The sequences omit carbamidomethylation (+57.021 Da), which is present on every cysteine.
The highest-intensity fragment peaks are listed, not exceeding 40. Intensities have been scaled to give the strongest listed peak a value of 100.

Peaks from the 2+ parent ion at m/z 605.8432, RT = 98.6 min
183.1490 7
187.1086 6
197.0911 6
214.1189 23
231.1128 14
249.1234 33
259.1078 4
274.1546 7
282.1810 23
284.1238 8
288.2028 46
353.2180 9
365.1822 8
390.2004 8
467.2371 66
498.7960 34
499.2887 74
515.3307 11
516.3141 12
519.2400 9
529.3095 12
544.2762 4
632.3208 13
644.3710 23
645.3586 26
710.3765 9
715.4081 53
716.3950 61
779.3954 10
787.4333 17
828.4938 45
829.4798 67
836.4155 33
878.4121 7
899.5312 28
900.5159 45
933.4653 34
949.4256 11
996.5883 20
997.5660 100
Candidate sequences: {"VNPALAELN[Deamidated]LR": 0.99}
PTMs: deamidation on N9 | Elemental formula: C53H91N15O17 | Calculated mass: 1209.6717 Da | Error: +0.1 ppm | Backbone bonds with an ion: 7 of 10 | From protein: Ribonuclease inhibitor (RNH1, P13489) | Organism: Homo sapiens
Matched peaks: 997.5660 y9+, 499.2887 y9++, 829.4798 y7+, 716.3950 y6+, 288.2028 y2+, 900.5159 y8+, 645.3586 y5+, 214.1189 b2+, 282.1810 internal PAL, 516.3141 y4+, 353.2180 internal PALA, 365.1822 b4-NH3+, 197.0911 b2-NH3+

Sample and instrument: This one is from Homo sapiens. Conditions of this sample: run type: fraction series; material: cell lysate tryptic digest; method: 2D SCX-RP UHPLC-MS/MS, long gradients; fraction: SCX 20 mM salt step. Digestion: trypsin. Acquired with HCD fragmentation.